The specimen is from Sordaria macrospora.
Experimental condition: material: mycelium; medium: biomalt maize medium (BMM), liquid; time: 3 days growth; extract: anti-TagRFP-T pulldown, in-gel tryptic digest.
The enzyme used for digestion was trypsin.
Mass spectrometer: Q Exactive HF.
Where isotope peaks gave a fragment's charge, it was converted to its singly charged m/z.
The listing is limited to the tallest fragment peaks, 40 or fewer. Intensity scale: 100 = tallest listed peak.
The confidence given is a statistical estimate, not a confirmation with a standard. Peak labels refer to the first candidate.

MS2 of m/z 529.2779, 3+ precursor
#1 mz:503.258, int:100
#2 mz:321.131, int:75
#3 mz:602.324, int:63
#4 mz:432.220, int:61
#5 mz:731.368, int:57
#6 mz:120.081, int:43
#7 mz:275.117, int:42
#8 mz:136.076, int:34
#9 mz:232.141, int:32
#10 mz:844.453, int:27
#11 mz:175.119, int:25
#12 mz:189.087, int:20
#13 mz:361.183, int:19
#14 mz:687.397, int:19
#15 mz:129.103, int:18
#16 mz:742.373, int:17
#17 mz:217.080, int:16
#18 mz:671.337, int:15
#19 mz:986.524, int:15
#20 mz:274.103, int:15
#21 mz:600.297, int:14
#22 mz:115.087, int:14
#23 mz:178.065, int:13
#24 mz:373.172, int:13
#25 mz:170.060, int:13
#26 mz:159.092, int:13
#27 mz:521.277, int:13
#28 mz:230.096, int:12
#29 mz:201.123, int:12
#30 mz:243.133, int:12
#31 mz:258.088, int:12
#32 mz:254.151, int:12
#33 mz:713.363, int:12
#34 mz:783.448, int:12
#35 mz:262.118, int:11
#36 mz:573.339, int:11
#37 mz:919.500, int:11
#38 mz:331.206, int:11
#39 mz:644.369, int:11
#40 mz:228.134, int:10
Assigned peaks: 175.119: y1; 189.087: a2; 217.080: b2; 228.134: int. VQ; 232.141: y2; 243.133: int. LE; 274.103: b3; 361.183: y3; 373.172: b4; 432.220: y4; 503.258: y5; 600.297: b6; 602.324: y6; 671.337: b7; 713.363: y7-18; 731.368: y7; 742.373: b8; 844.453: y8; 986.524: y10
Assignment: SEGVVQAALEVAAEGR
Confidence: very high, 99%
Modified residues: none
Matched intensity: 57%
Bond coverage: 13 of 15
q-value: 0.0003
Measured neutral mass: 1584.812 Da